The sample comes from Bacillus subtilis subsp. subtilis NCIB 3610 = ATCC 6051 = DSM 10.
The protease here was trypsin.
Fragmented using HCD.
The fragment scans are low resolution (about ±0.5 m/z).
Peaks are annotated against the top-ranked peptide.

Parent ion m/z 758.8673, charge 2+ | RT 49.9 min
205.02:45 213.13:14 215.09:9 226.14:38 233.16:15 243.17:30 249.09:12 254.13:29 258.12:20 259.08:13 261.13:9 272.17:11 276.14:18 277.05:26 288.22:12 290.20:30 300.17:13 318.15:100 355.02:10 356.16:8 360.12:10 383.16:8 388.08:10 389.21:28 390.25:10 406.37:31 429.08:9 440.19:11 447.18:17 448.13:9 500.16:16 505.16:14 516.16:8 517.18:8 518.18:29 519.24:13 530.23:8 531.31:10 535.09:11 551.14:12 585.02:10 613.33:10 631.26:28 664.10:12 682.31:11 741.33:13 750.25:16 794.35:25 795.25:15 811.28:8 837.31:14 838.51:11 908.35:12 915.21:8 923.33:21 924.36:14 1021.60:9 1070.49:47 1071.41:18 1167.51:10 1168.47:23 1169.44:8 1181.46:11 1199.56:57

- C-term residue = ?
  Lysine, symbol K.

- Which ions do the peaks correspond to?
  b2	205.02
y2-18	258.12
y2	276.14
a3	290.20
b3-18	300.17
b3	318.15
y3	389.21
y3 isotope	390.25
b4-18	429.08
b4	447.18
y4	518.18
y4 isotope	519.24
y5-18	613.33
y5	631.26
y6	794.35
y6 isotope	795.25
y7	923.33
y7 isotope	924.36
y8	1070.49
y8 isotope	1071.41
y9	1199.56

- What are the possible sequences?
  M(+15.99)GIEFEYLELEK
Confidence in the match: secure